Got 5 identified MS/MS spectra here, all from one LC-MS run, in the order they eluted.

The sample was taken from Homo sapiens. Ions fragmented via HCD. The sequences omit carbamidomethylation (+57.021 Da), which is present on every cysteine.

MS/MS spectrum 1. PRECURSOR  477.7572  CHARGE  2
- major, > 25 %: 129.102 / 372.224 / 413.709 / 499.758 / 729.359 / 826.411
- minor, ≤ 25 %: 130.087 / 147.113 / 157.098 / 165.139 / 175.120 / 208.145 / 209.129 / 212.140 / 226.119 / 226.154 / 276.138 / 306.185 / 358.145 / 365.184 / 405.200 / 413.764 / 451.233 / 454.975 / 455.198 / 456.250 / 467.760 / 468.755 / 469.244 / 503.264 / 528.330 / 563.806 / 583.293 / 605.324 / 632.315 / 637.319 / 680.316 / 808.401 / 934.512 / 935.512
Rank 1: KPPEMPQK
Conf.: firm, 99%
Alternatives: -
Annotated peaks: 413.71 -> y7++, 129.10 -> y1-H2O+, 729.36 -> y6+, 826.41 -> y7+, 372.22 -> y3+, 469.24 -> p-NH3++, 365.18 -> y6++, 147.11 -> y1+, 503.26 -> y4+, 226.15 -> b2+, 583.29 -> b5+, 808.40 -> b7+, 455.20 -> int PPEM, 468.76 -> p-H2O++, 226.12 -> int PQ, 208.15 -> b2-H2O+, 130.09 -> y1-NH3+, 209.13 -> b2-NH3+, 405.20 -> y7-NH3++, 358.15 -> int PEM

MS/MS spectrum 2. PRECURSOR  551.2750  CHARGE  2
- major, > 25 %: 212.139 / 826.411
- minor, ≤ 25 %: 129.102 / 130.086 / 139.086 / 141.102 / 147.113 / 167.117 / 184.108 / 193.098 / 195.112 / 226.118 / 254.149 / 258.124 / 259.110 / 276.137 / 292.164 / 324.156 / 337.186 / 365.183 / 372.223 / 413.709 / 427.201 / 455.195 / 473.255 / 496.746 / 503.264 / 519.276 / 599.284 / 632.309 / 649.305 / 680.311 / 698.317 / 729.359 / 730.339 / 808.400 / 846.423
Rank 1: M(ox)KPPEMPQK
Conf.: firm, 99%
Alternatives: -
Annotated peaks: 826.41 -> y7+, 212.14 -> b2-CH4SO+, 276.14 -> b2+, 129.10 -> y1-H2O+, 413.71 -> y7++, 372.22 -> y3+, 729.36 -> y6+, 455.20 -> int PPEM, 503.26 -> y4+, 519.28 -> p-CH4SO++, 808.40 -> y7-H2O+, 226.12 -> int PQ, 324.16 -> int PPE, 195.11 -> int PP, 680.31 -> int PPEMPQ, 147.11 -> y1+, 258.12 -> b2-H2O+, 632.31 -> y5+, 259.11 -> b2-NH3+, 167.12 -> int PP-CO, 130.09 -> y1-NH3+, 599.28 -> b5+, 365.18 -> y6++

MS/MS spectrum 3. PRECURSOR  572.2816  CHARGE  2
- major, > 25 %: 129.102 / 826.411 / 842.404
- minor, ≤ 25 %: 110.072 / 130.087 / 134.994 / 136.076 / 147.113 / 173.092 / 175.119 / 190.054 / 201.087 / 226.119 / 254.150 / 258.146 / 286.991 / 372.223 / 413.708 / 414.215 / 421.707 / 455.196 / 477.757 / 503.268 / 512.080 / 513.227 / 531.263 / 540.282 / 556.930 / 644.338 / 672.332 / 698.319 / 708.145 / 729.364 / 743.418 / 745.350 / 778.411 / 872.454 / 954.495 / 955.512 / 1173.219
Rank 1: (ac)-M(ox)KPPEMPQK
Conf.: firm, 99%
Alternatives: -
Annotated peaks: 129.10 -> y1-H2O+, 826.41 -> y7+, 372.22 -> y3+, 540.28 -> p-CH4SO++, 477.76 -> y8++, 190.05 -> b1+, 729.36 -> y6+, 254.15 -> b2-CH4SO+, 147.11 -> y1+, 954.50 -> y8+, 413.71 -> y7++, 258.15 -> y2-NH3+, 503.27 -> y4+, 455.20 -> int PPEM, 130.09 -> y1-NH3+

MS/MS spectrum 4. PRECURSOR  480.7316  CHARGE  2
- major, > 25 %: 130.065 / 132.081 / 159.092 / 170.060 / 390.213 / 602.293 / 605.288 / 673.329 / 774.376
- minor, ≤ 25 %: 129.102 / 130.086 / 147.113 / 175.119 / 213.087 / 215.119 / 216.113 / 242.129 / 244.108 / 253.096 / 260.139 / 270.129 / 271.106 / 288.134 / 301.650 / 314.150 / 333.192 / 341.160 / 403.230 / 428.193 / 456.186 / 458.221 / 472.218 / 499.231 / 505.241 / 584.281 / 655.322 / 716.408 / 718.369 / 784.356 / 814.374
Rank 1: WTAPDGWK
Conf.: firm, 99%
Alternatives: -
Annotated peaks: 159.09 -> immonium W, 602.29 -> y5+, 673.33 -> y6+, 774.38 -> y7+, 390.21 -> y3+, 301.65 -> y5++, 147.11 -> y1+, 472.22 -> p-NH3++, 129.10 -> y1-H2O+, 260.14 -> a2+, 216.11 -> int GW-CO, 288.13 -> b2+, 341.16 -> b3-H2O+, 505.24 -> y4+, 456.19 -> int PDGW, 130.09 -> y1-NH3+, 213.09 -> int PD, 333.19 -> y2+, 584.28 -> y5-H2O+, 244.11 -> int GW, 655.32 -> y6-H2O+

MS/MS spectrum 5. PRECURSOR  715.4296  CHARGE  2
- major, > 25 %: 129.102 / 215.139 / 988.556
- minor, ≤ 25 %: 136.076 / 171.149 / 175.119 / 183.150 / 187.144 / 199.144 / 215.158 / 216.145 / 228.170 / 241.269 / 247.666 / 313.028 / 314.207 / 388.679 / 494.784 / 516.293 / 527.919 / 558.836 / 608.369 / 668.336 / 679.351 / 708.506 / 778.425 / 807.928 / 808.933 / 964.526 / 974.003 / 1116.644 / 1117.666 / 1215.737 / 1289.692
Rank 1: TIVKPIVYGNVAR
Conf.: firm, 99%
Alternatives: -
Annotated peaks: 988.56 -> y9+, 215.14 -> b2+, 228.17 -> int VK, 187.14 -> a2+, 558.84 -> y10++, 314.21 -> b3+, 1116.64 -> y10+, 778.43 -> y7+, 679.35 -> y6+, 1215.74 -> y11+, 494.78 -> y9++, 608.37 -> y11++, 516.29 -> y5+, 175.12 -> y1+, 216.15 -> b2+ iso1, 136.08 -> immonium Y